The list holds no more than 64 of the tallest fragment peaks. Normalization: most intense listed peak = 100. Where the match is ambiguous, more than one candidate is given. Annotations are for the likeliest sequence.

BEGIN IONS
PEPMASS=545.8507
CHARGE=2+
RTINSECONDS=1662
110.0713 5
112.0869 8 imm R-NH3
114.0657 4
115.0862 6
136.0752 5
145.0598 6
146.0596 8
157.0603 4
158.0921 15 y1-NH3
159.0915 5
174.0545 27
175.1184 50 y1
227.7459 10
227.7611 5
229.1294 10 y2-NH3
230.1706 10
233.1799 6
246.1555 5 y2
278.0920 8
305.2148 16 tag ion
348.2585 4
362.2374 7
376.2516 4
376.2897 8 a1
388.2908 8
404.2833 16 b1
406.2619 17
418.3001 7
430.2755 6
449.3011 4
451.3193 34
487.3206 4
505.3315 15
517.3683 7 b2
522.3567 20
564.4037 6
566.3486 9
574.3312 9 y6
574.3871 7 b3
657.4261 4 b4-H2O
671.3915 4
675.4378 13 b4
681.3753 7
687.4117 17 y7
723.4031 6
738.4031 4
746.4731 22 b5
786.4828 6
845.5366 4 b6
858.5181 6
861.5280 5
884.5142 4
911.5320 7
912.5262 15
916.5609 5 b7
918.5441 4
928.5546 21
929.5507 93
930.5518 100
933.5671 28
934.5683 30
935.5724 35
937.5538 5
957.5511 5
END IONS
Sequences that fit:
* [TMTpro]-VIGTAVAR (99%)
Calculated monoisotopic mass: 1089.6831 Da; Mass error: +3.4 ppm; Cleavages seen: 7 of 7; Protein: Guanine nucleotide exchange factor VAV2 (VAV2, P52735); Location: 817-824

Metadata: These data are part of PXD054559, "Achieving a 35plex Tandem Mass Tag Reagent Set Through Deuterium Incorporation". Sampled organism(s): Homo sapiens. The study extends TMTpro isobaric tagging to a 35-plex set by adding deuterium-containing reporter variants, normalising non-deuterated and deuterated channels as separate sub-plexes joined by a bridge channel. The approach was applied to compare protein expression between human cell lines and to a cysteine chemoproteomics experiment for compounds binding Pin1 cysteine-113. Protease for the digest: trypsin. Fragmented by HCD.